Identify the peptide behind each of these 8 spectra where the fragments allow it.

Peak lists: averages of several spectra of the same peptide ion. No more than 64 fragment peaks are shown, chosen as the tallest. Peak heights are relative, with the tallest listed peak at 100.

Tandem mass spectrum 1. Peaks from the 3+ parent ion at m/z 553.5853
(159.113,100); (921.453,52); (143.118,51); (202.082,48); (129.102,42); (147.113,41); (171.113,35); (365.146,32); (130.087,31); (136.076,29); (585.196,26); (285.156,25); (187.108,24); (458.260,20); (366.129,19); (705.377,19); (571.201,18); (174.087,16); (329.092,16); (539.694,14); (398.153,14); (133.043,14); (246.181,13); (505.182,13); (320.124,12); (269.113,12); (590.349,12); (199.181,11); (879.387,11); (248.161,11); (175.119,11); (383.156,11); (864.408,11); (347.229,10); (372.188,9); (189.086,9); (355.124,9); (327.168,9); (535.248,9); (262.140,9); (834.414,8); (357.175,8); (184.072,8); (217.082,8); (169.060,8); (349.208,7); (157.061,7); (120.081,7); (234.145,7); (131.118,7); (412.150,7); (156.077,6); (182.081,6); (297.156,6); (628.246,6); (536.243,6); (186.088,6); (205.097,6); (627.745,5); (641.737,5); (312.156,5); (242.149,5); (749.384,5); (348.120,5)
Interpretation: EGC(+57.02)YHGHADC(+57.02)LLVK, 60%
Fragment matches: 129.10 is y1-H2O, 130.09 is y1-NH3, 133.04 is Imm-C(cam), 136.08 is Imm-Y, 147.11 is y1, 169.06 is b2-H2O, 246.18 is y2, 329.09 is b3-H2O, 412.15 is b7-H2O^2+, 505.18 is b9-H2O^2+, 585.20 is b10-H2O^2+, 641.74 is b11-H2O^2+

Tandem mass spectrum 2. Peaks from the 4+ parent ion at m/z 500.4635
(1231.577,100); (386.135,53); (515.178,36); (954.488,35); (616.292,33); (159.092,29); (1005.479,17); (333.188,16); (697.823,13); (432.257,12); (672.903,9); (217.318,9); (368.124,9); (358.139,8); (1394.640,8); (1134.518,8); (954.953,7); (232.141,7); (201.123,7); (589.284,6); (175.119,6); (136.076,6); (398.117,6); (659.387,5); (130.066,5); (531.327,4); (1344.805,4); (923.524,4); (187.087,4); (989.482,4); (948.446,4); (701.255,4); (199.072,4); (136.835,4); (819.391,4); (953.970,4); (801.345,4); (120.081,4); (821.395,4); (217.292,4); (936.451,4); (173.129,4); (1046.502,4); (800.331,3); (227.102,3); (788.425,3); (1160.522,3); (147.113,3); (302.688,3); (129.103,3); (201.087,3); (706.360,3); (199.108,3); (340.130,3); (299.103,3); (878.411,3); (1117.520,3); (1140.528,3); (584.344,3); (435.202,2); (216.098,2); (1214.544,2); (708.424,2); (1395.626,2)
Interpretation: C(+57.02)EWEYPEGC(+57.02)EQVVTGR, 99%
Chemical formula: C84H123N23O30S2 | Theoretical neutral mass: 1997.8248 Da | Explained intensity: 50%
Fragment matches: 136.08 is Imm-Y, 159.09 is Imm-W, 173.13 is VT-CO internal, 175.12 is y1, 199.11 is PE-CO internal, 201.12 is VT internal, 227.10 is PE internal, 232.14 is y2, 333.19 is y3, 432.26 is y4, 531.33 is y5, 616.29 is y11^2+, 659.39 is y6, 697.82 is y12^2+, 701.26 is PEGC(+57.02)EQ internal, 788.43 is y7, 1005.48 is y9, 1134.52 is y10, 1214.54 is y11-NH3, 1231.58 is y11, 1394.64 is y12, 1395.63 is y12 iso1

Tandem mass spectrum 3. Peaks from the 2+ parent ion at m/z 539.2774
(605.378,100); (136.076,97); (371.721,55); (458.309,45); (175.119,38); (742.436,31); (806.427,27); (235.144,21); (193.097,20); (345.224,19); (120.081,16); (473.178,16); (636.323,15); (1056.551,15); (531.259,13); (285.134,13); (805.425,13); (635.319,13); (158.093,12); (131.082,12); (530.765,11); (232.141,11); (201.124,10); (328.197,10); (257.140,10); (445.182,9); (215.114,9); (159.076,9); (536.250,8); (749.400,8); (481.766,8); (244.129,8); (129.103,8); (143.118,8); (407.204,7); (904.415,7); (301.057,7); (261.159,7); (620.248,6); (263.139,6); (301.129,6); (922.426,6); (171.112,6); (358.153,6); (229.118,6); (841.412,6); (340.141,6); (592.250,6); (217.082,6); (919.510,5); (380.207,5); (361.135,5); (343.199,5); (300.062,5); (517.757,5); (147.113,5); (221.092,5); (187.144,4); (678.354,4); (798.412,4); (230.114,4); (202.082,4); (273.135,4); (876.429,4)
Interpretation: DGYHFILGR, 99%
Chemical formula: C50H72N14O13 | Theoretical neutral mass: 1076.5403 Da | Explained intensity: 68%
Fragment matches: 120.08 is Imm-F, 136.08 is Imm-Y, 143.12 is LG-CO internal, 158.09 is y1-NH3, 171.11 is LG internal, 175.12 is y1, 193.10 is GY-CO internal, 215.11 is y2-NH3, 221.09 is GY internal, 232.14 is y2, 257.14 is HF-CO internal, 261.16 is FI internal, 273.14 is YH-CO internal, 285.13 is HF internal, 301.13 is YH internal, 328.20 is y3-NH3, 345.22 is y3, 358.15 is GYH internal, 371.72 is y6^2+, 445.18 is a4, 458.31 is y4, 473.18 is b4, 481.77 is y8^2+, 530.77 is prec-NH3^2+, 531.26 is prec-NH3^2+ iso1, 592.25 is a5, 605.38 is y5, 620.25 is b5, 742.44 is y6

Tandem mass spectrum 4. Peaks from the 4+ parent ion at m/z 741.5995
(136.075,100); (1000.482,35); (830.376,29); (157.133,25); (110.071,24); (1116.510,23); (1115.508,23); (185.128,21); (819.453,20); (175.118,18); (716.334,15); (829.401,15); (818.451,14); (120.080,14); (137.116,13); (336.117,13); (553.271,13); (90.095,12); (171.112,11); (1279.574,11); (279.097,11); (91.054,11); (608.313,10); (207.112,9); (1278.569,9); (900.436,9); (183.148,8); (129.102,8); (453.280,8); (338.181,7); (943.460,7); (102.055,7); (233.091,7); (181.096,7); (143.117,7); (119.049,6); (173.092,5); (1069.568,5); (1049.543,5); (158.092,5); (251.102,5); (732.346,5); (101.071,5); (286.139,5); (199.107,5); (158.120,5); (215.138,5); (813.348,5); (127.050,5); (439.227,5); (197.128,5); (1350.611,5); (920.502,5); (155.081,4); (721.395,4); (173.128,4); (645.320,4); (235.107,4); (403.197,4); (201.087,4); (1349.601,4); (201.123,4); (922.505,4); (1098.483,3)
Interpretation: QNNM(+15.99)TLDQMRSR(+10.01)LAYDGLNYNTYR, 60%; QNNMTLDQM(+15.99)RSR(+10.01)LAYDGLNYNTYR, 25%
Fragment matches (best match): 101.07 is a1, 136.08 is Imm-Y, 143.12 is GL-CO internal, 157.13 is LA-CO internal, 158.09 is y1-NH3, 171.11 is GL internal, 175.12 is y1, 185.13 is LA internal, 197.13 is TL-H2O internal, 207.11 is AY-CO internal, 215.14 is TL internal, 235.11 is AY internal, 251.10 is YD-CO internal, 279.10 is YD internal, 286.14 is DGL internal, 336.12 is YDG internal, 338.18 is y2, 439.23 is y3, 553.27 is y4, 716.33 is y5, 813.35 is y6-NH3, 830.38 is y6, 943.46 is y7, 1000.48 is y8, 1098.48 is y9-NH3, 1115.51 is y9, 1116.51 is y9 iso1, 1278.57 is y10, 1279.57 is y10 iso1, 1349.60 is y11, 1350.61 is y11 iso1

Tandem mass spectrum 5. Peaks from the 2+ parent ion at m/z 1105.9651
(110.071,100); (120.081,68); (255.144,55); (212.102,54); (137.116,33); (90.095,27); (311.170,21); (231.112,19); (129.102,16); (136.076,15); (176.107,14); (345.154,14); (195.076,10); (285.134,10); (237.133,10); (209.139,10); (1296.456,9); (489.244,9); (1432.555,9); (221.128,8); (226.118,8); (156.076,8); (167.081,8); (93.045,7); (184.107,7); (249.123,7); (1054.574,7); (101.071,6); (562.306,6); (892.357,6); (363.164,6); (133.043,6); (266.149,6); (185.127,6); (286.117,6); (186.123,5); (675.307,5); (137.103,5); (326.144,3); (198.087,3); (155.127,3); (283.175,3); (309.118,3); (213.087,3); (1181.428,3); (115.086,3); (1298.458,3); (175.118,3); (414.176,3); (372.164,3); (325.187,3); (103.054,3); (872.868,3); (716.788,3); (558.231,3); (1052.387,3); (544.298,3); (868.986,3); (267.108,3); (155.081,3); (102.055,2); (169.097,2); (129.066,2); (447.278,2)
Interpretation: FTNPNVK(+57.02)D(+57.02)EC(+57.02)GC(+57.02)GESFHV, 75%; FTNPNVK(+57.02)DE(+57.02)C(+57.02)GC(+57.02)GESFHV, 10%
Fragment matches (best match): 102.06 is Imm-E, 110.07 is Imm-H, 120.08 is Imm-F, 133.04 is Imm-C(cam), 184.11 is NP-CO internal, 212.10 is NP internal, 221.13 is a2, 231.11 is b2-H2O, 237.13 is y2-H2O, 249.12 is b2, 255.14 is y2, 285.13 is FH internal, 311.17 is PNV internal, 326.14 is NPN internal, 345.15 is b3-H2O, 363.16 is b3, 372.16 is SFH internal, 489.24 is y4, 675.31 is y6, 892.36 is y8, 1052.39 is y9, 1181.43 is y10

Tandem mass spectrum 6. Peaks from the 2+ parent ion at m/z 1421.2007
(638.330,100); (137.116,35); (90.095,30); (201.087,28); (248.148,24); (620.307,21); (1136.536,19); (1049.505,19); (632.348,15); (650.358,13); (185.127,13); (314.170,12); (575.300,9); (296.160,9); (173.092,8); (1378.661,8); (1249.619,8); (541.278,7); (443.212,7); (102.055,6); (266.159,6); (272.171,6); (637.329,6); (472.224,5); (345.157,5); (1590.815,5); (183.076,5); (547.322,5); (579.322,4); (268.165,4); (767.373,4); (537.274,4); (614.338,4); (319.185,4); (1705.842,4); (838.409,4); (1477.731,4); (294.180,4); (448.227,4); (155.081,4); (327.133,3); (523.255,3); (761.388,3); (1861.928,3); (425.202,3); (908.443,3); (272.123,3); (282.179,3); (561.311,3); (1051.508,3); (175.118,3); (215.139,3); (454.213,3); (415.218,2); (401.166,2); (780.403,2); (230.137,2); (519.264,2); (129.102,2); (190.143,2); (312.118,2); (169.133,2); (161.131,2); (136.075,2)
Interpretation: EALEK(+8.01)AEEAGVDLVEISPNAEPPVC(+58.01)R(+10.01), 90%
Chemical formula: C108[13C]12H195N25[15N]6O45S | Theoretical neutral mass: 2840.3869 Da | Explained intensity: 27%
Fragment matches: 102.06 is a1, 173.09 is a2, 183.08 is b2-H2O, 185.13 is y1, 201.09 is b2, 272.12 is GVD internal, 294.18 is PPV internal, 296.16 is b3-H2O, 314.17 is b3, 401.17 is AEEA internal, 415.22 is a4, 425.20 is b4-H2O, 443.21 is b4, 561.31 is b5-H2O, 579.32 is b5, 632.35 is b6-H2O, 650.36 is b6, 761.39 is b7-H2O, 908.44 is b8

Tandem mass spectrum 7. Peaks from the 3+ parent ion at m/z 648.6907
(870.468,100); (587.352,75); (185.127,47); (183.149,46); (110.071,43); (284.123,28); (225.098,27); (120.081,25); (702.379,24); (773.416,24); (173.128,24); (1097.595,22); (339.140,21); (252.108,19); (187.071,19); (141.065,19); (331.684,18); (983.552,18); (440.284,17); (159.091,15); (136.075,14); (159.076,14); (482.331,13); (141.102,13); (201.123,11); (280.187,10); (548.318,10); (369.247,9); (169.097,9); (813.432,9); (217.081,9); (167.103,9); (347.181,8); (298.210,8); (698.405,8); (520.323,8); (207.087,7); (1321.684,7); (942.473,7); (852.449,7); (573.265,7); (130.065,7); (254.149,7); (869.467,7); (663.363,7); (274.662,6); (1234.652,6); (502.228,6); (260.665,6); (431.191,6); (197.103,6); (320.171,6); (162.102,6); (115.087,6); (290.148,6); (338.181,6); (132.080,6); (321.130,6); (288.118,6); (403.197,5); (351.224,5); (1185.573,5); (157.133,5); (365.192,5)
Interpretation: ADLPLLSHNLPADFAALR(+10.01), 99%
Chemical formula: C82[13C]6H140N20[15N]4O25 | Theoretical neutral mass: 1943.0504 Da | Explained intensity: 71%
Fragment matches: 110.07 is Imm-H, 120.08 is Imm-F, 141.10 is PA-CO internal, 159.08 is a2, 169.10 is PA internal, 173.13 is LS-CO internal, 185.13 is y1, 187.07 is b2, 197.10 is SH-CO internal, 201.12 is LS internal, 207.09 is SH-H2O internal, 225.10 is SH internal, 252.11 is HN internal, 284.12 is PAD internal, 290.15 is FAA internal, 298.21 is y2, 320.17 is LSH-H2O internal, 321.13 is SHN-H2O internal, 338.18 is LSH internal, 339.14 is SHN internal, 365.19 is HNL internal, 369.25 is y3, 431.19 is PADF internal, 440.28 is y4, 502.23 is PADFA internal, 548.32 is PLLSH internal, 573.27 is PADFAA internal, 587.35 is y5, 702.38 is y6, 773.42 is y7, 870.47 is y8, 983.55 is y9, 1097.60 is y10, 1234.65 is y11, 1321.68 is y12

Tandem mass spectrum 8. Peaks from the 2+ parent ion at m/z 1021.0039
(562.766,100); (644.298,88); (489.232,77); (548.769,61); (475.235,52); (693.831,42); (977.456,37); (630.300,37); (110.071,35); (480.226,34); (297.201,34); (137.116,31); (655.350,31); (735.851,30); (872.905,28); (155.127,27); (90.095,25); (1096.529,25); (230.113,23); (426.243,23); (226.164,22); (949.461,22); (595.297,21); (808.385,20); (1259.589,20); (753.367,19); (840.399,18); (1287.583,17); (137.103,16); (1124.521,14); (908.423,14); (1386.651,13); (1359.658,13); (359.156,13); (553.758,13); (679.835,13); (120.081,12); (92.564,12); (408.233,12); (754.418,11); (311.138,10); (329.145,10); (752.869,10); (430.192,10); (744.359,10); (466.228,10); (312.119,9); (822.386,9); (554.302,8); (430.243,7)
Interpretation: R(+10.01)YGAHGTSHFYVTQEAAK(+8.01), 99%
Chemical formula: C78[13C]12H131N21[15N]6O27 | Theoretical neutral mass: 2039.9932 Da | Explained intensity: 76%
Fragment matches: 110.07 is Imm-H, 120.08 is Imm-F, 137.12 is y1-H2O, 155.13 is y1, 226.16 is y2, 230.11 is TQ internal, 297.20 is y3, 311.14 is FY internal, 329.15 is QEA internal, 359.16 is TQE internal, 408.23 is y4-H2O, 426.24 is y4, 430.19 is TQEA internal, 480.23 is b9-H2O^2+, 489.23 is b9^2+, 553.76 is b10-H2O^2+, 554.30 is y5, 562.77 is b10^2+, 595.30 is b5, 644.30 is b11^2+, 655.35 is y6, 693.83 is b12^2+, 744.36 is b13^2+, 753.37 is b7, 754.42 is y7, 808.39 is b14^2+, 822.39 is b8-H2O, 840.40 is b8, 872.91 is b15^2+, 908.42 is b16^2+, 949.46 is a9, 977.46 is b9, 1096.53 is a10, 1124.52 is b10, 1259.59 is a11, 1287.58 is b11, 1386.65 is b12

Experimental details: The sample under study is from Escherichia coli. Note that fragmentation was by HCD.